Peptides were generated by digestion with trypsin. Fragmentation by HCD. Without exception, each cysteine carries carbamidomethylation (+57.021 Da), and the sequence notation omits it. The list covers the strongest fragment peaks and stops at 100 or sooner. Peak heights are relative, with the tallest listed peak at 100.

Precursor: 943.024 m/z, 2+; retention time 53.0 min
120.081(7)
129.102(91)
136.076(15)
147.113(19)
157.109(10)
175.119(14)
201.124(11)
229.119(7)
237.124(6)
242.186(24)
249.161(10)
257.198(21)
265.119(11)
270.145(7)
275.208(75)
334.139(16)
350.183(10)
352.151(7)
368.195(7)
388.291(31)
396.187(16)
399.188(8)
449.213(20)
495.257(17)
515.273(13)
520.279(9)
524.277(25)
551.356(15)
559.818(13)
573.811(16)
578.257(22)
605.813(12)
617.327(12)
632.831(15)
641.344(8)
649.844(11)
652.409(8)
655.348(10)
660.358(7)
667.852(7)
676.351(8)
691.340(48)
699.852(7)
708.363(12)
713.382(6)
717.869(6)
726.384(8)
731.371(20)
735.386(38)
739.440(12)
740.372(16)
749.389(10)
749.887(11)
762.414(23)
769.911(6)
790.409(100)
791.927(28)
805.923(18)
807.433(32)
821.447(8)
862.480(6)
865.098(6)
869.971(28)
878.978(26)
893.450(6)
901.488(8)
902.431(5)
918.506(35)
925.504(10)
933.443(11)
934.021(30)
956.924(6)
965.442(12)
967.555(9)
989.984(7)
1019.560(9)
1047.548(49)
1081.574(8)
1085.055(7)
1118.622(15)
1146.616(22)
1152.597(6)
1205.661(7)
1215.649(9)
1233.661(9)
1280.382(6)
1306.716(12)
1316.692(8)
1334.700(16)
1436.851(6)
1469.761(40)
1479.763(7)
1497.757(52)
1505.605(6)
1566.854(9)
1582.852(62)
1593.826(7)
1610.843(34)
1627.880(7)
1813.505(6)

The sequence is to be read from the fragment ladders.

The precursor has m/z 943.024 and charge 2+, which gives a neutral mass of 1884.033 Da.

y ions, from the C-terminus, starting at water plus a proton (19.018):
y1 147.113: +128.095 = K
y2 275.208: +128.095 = K
y3 388.291: +113.083 = L/I
y4 551.356: +163.065 = Y
y5 652.409: +101.053 = T
y6 739.440: +87.031 = S
y8 967.555: +228.115 = maybe D + L/I, or E + V; order not shown
MH+ - last y ion: 917.49 = residues left unassigned

b ions, from the N-terminus, starting at a proton (1.007):
b? 449.213: +448.206 = residues left unassigned
b? 578.257: +129.044 = E
b? 691.340: +113.083 = L/I
b? 790.409: +99.069 = V
b? 918.506: +128.097 = K
b? 1047.548: +129.042 = E
b? 1146.616: +99.068 = V
b? 1334.700: +188.084 = maybe S + T; order not shown
b? 1497.757: +163.057 = Y
b? 1610.843: +113.086 = L/I
From the final b ion to the whole peptide (MH+ minus water): 256.19 = tentatively K + K

Sequence with mass gaps: {448.206}ELVKEVSTYLKK. Mass does not tell L from I, so L stands for either.

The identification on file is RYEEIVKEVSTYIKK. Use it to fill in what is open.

RYE accounts for the 448.206 gap (calc. 448.207).
The peptide's calculated mass is 1884.036 Da.

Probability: 99%
Ions assigned:
* 129.10 = y1-H2O+
* 136.08 = imm(Y)
* 147.11 = y1+
* 201.12 = int. EV-CO
* 229.12 = int. EV
* 237.12 = int. TY-CO
* 242.19 = int. IK
* 257.20 = y2-H2O+
* 265.12 = int. TY
* 275.21 = y2+
* 334.14 = int. STY-H2O
* 352.15 = int. STY
* 388.29 = y3+
* 449.21 = b3+
* 515.27 = b8-H2O++
* 524.28 = b8++
* 551.36 = y4+
* 573.81 = b9++
* 578.26 = b4+
* 617.33 = b10++
* 652.41 = y5+
* 667.85 = b11++
* 691.34 = b5+
* 739.44 = y6+
* 740.37 = b12-H2O++
* 749.39 = b12++
* 749.89 = b12++ 13C
* 762.41 = a6+
* 790.41 = b6+
* 805.92 = b13++
* 869.97 = b14++
* 918.51 = b7+
* 934.02 = p-H2O++
* 967.56 = y8+
* 1047.55 = b8+
* 1118.62 = a9+
* 1146.62 = b9+
* 1316.69 = b11-H2O+
* 1334.70 = b11+
* 1469.76 = a12+
* 1497.76 = b12+
* 1582.85 = a13+
* 1593.83 = b13-NH3+
* 1610.84 = b13+